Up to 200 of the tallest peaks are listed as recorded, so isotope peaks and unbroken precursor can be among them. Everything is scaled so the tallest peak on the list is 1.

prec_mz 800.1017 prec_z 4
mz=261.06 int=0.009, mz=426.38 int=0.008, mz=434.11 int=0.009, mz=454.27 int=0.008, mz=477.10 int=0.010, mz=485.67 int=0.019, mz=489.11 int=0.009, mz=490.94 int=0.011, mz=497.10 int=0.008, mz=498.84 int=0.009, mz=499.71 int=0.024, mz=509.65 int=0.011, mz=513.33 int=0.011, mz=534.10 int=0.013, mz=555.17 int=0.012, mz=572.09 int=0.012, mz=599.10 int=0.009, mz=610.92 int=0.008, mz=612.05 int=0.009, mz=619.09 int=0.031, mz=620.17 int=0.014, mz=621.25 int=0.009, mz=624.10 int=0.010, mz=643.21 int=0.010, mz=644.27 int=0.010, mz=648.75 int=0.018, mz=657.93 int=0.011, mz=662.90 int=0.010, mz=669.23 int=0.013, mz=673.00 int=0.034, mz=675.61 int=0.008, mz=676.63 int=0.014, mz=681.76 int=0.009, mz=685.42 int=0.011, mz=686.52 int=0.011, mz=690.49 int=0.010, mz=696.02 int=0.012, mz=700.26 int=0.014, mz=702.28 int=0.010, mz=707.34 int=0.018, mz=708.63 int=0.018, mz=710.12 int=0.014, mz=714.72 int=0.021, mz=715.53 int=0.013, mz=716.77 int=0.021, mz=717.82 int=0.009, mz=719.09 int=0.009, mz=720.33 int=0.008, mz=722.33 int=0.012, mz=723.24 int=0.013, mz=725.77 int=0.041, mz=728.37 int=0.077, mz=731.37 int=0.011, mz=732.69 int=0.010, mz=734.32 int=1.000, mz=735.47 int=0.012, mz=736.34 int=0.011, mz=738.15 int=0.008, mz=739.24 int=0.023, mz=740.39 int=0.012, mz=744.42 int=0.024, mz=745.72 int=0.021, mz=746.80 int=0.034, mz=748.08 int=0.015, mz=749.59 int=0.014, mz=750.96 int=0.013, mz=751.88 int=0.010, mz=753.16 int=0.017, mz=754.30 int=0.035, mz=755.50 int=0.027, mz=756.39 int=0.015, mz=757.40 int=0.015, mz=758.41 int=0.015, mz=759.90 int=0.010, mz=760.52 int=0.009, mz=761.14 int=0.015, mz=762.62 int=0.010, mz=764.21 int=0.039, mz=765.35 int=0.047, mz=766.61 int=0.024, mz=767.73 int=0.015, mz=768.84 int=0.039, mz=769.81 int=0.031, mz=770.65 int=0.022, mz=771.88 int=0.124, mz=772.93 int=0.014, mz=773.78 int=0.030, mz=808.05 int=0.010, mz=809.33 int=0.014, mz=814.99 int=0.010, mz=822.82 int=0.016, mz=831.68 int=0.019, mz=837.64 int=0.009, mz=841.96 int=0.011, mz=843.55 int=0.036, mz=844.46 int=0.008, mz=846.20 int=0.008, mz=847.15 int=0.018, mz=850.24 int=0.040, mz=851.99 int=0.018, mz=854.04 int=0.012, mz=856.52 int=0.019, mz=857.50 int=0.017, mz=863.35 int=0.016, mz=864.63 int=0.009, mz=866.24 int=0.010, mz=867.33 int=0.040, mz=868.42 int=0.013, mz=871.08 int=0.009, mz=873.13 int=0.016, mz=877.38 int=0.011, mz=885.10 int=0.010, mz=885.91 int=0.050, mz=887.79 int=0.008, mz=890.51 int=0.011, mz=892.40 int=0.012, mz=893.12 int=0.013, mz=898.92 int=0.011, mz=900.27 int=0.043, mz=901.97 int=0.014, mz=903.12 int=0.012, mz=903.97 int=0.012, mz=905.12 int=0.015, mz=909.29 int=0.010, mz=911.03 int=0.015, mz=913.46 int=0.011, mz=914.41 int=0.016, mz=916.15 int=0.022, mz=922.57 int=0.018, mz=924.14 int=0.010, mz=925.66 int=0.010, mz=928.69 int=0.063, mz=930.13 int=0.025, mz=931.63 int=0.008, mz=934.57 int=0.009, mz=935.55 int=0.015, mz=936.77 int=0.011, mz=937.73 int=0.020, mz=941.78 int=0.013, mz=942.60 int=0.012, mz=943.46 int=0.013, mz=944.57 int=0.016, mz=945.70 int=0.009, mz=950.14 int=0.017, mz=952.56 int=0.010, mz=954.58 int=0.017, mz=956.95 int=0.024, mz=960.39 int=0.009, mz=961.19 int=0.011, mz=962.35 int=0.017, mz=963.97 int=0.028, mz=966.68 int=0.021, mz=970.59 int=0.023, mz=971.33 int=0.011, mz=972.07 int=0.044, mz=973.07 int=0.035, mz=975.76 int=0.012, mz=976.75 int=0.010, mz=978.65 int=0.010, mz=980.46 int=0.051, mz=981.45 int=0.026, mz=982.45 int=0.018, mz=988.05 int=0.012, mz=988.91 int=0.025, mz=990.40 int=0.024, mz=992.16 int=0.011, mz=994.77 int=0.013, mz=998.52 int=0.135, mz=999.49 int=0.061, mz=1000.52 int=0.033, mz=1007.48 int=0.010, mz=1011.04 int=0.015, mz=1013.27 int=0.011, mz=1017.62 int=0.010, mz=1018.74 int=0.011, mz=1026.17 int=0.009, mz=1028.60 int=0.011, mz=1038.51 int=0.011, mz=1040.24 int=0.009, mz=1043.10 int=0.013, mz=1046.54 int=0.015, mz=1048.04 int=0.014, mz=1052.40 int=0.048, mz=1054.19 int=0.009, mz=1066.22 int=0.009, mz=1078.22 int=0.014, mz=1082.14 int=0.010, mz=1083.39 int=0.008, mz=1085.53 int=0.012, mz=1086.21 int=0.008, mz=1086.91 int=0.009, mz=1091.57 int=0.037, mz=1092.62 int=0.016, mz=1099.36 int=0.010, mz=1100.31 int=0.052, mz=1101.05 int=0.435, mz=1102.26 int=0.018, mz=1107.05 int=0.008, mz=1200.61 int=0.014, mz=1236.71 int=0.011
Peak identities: 928.69 y17++, 972.07 y18++ +S, 734.32 y20+++ +PC(+57.02), 771.88 y21+++ +L, 998.52 b9, 980.46 b9-H2O, 999.49 b9 iso1
Interpretation: GGHWSC(+57.02)ISLPC(+57.02)SGSC(+57.02)SIDGGFHITTFDNK (highly likely)
Precursor error: -0.7 ppm
Organism: Gallus gallus

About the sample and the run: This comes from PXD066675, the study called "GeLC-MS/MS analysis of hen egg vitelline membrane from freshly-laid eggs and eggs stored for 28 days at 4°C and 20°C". Organism(s): Gallus gallus. Experimental condition: strain: Lohmann Tradition laying hens; material: egg vitelline membrane; time: 28 days storage; treatment: storage at 4 °C. Digested with trypsin. These spectra were measured on LTQ Orbitrap Velos. MS2 resolution: low (0.5 m/z tolerance).